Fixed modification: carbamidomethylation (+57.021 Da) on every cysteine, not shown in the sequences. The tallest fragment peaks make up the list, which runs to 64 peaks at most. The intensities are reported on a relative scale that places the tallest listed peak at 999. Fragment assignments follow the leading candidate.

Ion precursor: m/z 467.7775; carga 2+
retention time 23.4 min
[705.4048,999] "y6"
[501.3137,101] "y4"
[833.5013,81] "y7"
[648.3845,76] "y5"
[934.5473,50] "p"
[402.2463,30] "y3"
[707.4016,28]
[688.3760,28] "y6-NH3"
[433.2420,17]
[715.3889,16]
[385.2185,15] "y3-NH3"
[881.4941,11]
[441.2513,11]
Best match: TKGFVINR (70%) or TKGFVLNR (30%)
Precursor neutral mass: 933.540 Da

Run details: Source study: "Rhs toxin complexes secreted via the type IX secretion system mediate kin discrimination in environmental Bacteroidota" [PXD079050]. The biological source of the sample is Chryseobacterium nematophagum. Overnight culture supernatants were filtered and proteins precipitated with TCA, then digested with trypsin by FASP. Peptides were run by nanoLC on a C18 Aurora column coupled to a timsTOF HT in DDA-PASEF mode. The sample: material: culture supernatant (secreted proteins); genotype: wild type; time: overnight culture; extract: TCA precipitation. Protease: trypsin. Tandem mass spectra were obtained on timsTOF HT.